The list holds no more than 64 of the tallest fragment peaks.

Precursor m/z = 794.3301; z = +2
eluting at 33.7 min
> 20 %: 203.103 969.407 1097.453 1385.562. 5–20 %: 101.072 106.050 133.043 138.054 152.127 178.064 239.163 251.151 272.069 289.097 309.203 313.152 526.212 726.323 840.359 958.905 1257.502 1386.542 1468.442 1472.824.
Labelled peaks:
101.072  Imm-Q
106.050  y1
133.043  Imm-C(cam)
203.103  y2
251.151  b2
289.097  int QC[+57.0215]
313.152  y3-H2O
526.212  b4
726.323  b6
840.359  b7
969.407  b8
1097.453  b9
1257.502  b10
1385.562  b11
Possible identities: {"HLC[+57.0215]DSLNEQC[+57.0215]QPS": "99%"}
Modified residues: carbamidomethylation on C3 and carbamidomethylation on C10
Chemical formula: C62H98N20O25S2
Monoisotopic mass: 1586.6453 Da
Mass error: +0.2 ppm
Bond coverage: 9 of 12

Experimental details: The study's record names Homo sapiens and Mus musculus. Enzyme field: none; sample not digested. The data come from Q Exactive.